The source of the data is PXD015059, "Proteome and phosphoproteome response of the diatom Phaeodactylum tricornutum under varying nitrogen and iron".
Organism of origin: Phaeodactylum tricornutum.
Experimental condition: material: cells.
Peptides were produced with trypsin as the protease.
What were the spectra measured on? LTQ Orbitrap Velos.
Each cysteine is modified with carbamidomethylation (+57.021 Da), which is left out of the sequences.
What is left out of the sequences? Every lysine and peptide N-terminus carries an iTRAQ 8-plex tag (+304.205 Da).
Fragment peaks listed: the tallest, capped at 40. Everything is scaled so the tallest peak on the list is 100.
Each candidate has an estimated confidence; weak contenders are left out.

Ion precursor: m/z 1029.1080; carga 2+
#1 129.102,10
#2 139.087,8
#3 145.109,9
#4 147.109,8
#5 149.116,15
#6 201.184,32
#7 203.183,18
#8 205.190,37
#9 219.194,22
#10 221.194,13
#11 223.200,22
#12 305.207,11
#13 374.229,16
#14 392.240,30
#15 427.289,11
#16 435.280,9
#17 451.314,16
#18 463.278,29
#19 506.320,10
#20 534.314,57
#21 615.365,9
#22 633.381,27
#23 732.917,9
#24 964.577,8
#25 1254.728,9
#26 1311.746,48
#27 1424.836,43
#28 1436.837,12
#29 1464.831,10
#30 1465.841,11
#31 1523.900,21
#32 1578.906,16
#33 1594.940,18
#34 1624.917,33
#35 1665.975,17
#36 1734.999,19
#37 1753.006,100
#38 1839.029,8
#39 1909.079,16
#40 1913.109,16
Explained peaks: 392.240 -> b1; 435.280 -> a2; 451.314 -> y1; 463.278 -> b2; 506.320 -> a3; 534.314 -> b3; 615.365 -> b4-H2O; 633.381 -> b4; 1254.728 -> y10; 1311.746 -> y11; 1424.836 -> y12; 1436.837 -> a13; 1464.831 -> b13; 1465.841 -> b13 isotope; 1523.900 -> y13; 1594.940 -> y14; 1665.975 -> y15
Suggested sequence: SAAVIGGGLLGLEAAK and a sodium ion in place of a proton (+21.982 Da), position not fixed by the fragments
How sure: very likely, 90%